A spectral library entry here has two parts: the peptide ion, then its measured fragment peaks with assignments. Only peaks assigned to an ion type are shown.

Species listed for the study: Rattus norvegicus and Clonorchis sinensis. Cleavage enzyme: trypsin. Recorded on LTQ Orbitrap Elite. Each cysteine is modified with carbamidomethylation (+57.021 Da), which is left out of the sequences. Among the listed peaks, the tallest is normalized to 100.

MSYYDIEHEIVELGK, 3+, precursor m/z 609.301
102.055,5.10 E immonium
104.053,53.76 M immonium
110.072,36.47 H immonium
129.103,30.05 y1-H2O
130.087,15.50 y1-NH3
136.077,100.00 Y immonium
147.114,15.87 y1
186.124,11.47 y2-H2O
191.086,18.25 a2
201.125,9.92 internal-DI-CO
204.135,36.50 y2
215.139,6.31 internal-IE-CO
219.080,4.46 b2
223.109,37.77 internal-SY-CO
229.119,6.95 internal-DI
239.114,4.21 internal-EH-CO
243.136,2.78 internal-IE
249.098,5.66 internal-EH-H2O
251.105,10.43 internal-SY
267.110,19.37 internal-EH
279.098,6.51 internal-YD
317.220,11.49 y3
342.203,5.21 internal-EIV
362.182,3.89 internal-IEH-H2O
380.195,9.12 internal-IEH
396.154,12.26 internal-EHE
428.248,2.37 y4-H2O
442.160,6.15 internal-YYD
446.263,7.28 y4
462.761,3.42 y8++
479.261,3.88 internal-HEIV
495.219,4.89 internal-DIEH
509.241,7.65 internal-IEHE
529.194,5.07 internal-SYYD
545.325,4.06 y5
Confidence: secure, 99%

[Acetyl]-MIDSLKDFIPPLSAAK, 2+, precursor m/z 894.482
120.080,36.52 F immonium
129.102,57.62 y1-H2O
147.112,19.97 y1
174.058,18.04 b1
201.124,18.84 y2-NH3
218.149,18.38 y2
287.142,31.08 b2
298.139,39.82 internal-IDS-H2O
308.197,29.54 internal-IPP
316.149,33.42 internal-IDS
376.220,24.07 y4
395.228,40.45 internal-PPLS
402.170,47.46 b3
586.353,30.71 y6
683.403,100.00 y7
845.408,45.97 b7
992.463,40.23 b8
Confidence: secure, 99%

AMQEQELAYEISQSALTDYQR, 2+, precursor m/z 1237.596
101.071,56.25 Q immonium
104.053,12.24 M immonium
112.087,7.48 R-NH3 immonium
136.076,32.93 Y immonium
158.093,8.58 y1-NH3
175.091,25.20 a2
175.120,54.39 y1
203.086,22.68 b2
215.139,7.64 internal-LT
216.099,9.04 internal-SQ
230.115,16.50 internal-QE-CO
235.108,8.39 internal-AY
240.099,35.64 internal-QE-H2O
243.134,7.81 internal-EL
258.110,71.97 internal-QE
260.108,21.53 internal-MQ
286.152,14.18 y2-NH3
292.131,9.84 internal-YQ
293.114,13.11 internal-YE
303.178,15.06 y2
314.172,7.82 internal-ELA
331.145,25.17 b3
364.153,11.46 internal-AYE
368.158,13.92 internal-QEQ-H2O
369.142,39.55 internal-EQE-H2O
371.194,11.24 internal-QEL
386.170,20.72 internal-QEQ
387.152,12.19 internal-EQE
389.152,11.89 internal-MQE
432.190,9.57 a4
449.217,9.03 y3-NH3
460.188,16.92 b4
466.244,100.00 y3
581.273,14.44 y4
682.320,16.60 y5
717.295,7.24 b6
795.401,8.17 y6
866.448,10.65 y7
953.476,16.77 y8
1168.568,23.73 y10
1281.651,14.55 y11
1282.654,14.62 y11 isotope
1410.699,13.28 y12
1573.765,17.37 y13
1574.760,19.84 y13 isotope
1644.791,16.76 y14
1645.804,21.59 y14 isotope
Confidence: secure, 99%

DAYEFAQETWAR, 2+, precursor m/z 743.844
101.072,11.22 Q immonium
102.056,11.46 E immonium
120.082,40.19 F immonium
136.077,100.00 Y immonium
159.078,28.56 a2
159.092,39.92 W immonium
175.120,17.32 y1
187.073,10.43 b2
350.137,5.30 b3
533.287,6.00 y4
790.384,4.76 y6
861.428,8.59 y7
1008.495,8.74 y8
Confidence: probable, 90%

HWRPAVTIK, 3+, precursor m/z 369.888
110.071,100.00 H immonium
112.087,5.09 R-NH3 immonium
129.102,44.02 y1-H2O
130.086,25.27 y1-NH3
147.113,17.44 y1
159.092,7.57 W immonium
296.149,4.45 a2
324.145,4.61 b2
324.672,15.67 b5++
374.206,6.52 b6++
415.726,4.06 b7-H2O++
424.727,3.57 b7++
463.220,3.31 b3-NH3
620.336,3.23 a5
648.335,6.28 b5
719.413,5.58 a6
747.403,5.30 b6
830.447,4.65 b7-H2O
Confidence: secure, 99%